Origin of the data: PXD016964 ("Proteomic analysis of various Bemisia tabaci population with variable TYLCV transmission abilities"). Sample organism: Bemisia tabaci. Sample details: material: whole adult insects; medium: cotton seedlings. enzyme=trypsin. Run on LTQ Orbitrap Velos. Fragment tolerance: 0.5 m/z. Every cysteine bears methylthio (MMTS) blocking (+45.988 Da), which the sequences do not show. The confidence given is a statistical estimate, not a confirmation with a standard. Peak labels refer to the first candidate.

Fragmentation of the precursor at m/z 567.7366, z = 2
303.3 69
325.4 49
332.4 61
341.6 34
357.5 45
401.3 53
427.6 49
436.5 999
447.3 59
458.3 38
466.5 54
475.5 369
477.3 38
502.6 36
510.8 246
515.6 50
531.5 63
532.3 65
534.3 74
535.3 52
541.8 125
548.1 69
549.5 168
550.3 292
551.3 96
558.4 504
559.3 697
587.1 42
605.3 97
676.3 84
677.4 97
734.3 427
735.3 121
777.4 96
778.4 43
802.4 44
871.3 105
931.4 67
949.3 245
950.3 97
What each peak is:
y9^2+: 436.5
y5: 477.3
y10^2+: 510.8
y6: 548.1
p-H2O^2+: 558.4
b5: 587.1
y7: 677.4
y8: 734.3
y8 iso1: 735.3
y9: 871.3
b9: 931.4
Rank 1: NCHGEATTAGK
Match confidence: 99%
Calculated monoisotopic mass: 1133.4594 Da
Error: -0.6 ppm
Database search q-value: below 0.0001
Order not shown by the fragments: T7-A9, G10-K11